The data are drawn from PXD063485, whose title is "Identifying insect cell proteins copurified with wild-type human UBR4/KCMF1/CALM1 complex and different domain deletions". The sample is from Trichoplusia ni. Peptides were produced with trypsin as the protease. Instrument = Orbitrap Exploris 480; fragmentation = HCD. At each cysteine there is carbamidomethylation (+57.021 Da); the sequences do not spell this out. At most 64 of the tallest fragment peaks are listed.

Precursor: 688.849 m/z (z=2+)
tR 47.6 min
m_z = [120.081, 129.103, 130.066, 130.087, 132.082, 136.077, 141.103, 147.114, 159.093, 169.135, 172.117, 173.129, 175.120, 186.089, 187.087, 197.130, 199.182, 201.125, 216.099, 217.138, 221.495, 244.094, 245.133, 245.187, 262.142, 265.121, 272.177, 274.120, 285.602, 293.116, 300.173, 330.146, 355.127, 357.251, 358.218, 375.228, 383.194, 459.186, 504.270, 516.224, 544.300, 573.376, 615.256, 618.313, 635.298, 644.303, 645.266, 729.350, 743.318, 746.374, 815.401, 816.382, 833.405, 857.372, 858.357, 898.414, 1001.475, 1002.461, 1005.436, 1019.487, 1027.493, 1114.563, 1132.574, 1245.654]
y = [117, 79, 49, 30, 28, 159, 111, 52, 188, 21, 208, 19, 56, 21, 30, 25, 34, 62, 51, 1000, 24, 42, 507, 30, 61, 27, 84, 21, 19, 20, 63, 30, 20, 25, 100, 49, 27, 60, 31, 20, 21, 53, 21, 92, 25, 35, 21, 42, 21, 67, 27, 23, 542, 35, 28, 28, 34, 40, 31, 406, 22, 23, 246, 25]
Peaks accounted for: {"147.114": "y1 +K", "262.142": "y2 +D", "375.228": "y3 +L", "504.270": "y4 +E", "618.313": "y5 +N", "746.374": "y6 +Q", "833.405": "y7 +S", "1019.487": "y8 +W", "1132.574": "y9 +L", "1245.654": "y10 +I", "245.133": "b2 +MI", "358.218": "b3 +L", "544.300": "b4 +W", "129.103": "y1-H2O", "130.087": "y1-NH3", "729.350": "y6-NH3", "815.401": "y7-H2O", "816.382": "y7-NH3", "1001.475": "y8-H2O", "1114.563": "y9-H2O", "217.138": "a2", "216.099": "int(SQ)", "244.094": "int(NE)", "272.177": "int(LW-CO)", "274.120": "int(WS)", "300.173": "int(LW)", "330.146": "int(SQN)", "459.186": "int(SQNE)", "516.224": "int(WSQN)", "159.093": "imm. W"}
Peptide candidates:
* MILWSQNELDK 0.99
Modified residues: none
Calculated monoisotopic mass: 1375.6806 Da
Explained intensity: 73%
Backbone bonds with an ion: 10 of 10
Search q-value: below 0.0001
Protein: Glucose-induced degradation protein 8 homolog isoform X1 (LOC113502272, A0A7E5WFU8)
Residues: 203-213
Organism: Trichoplusia ni
Measured neutral mass: 1375.683 Da